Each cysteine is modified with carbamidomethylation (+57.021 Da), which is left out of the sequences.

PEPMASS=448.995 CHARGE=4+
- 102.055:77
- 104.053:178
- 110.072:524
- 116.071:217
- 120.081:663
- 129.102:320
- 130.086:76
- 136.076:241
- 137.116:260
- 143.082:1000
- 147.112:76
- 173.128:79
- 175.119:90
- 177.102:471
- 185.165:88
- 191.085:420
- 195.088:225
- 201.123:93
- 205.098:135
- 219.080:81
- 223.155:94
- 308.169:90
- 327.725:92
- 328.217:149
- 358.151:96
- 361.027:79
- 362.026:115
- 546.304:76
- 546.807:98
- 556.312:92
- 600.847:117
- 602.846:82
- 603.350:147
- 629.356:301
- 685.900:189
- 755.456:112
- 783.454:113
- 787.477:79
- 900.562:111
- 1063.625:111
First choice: SMGFIGHYLDQKRLK
ID confidence: 99%
Elemental formula: C81H129N23O21S; Bond coverage: 8 of 14; Protein: ATP-citrate synthase (ACLY, P53396); Organism: Homo sapiens; Neutral mass: 1791.951 Da
Explained peaks: 147.11 [y1], 787.48 [y6], 900.56 [y7], 1063.63 [y8], 600.85 [y9++], 629.36 [y10++], 685.90 [y11++], 219.08 [b2], 129.10 [y1-H2O], 130.09 [y1-NH3], 328.22 [y5-NH3++], 191.09 [a2], 177.10 [int GF-CO], 195.09 [int GH], 205.10 [int GF], 308.17 [int IGH], 358.15 [int GHY], 104.05 [imm. M], 110.07 [imm. H], 120.08 [imm. F], 136.08 [imm. Y]

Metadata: The origin of the sample is Homo sapiens. Sample details: material: cell lysate; method: SILAC, Q Exactive; silac pair: MCF-10A vs MCF-7. The peptides come from proteins digested with trypsin. These are HCD spectra.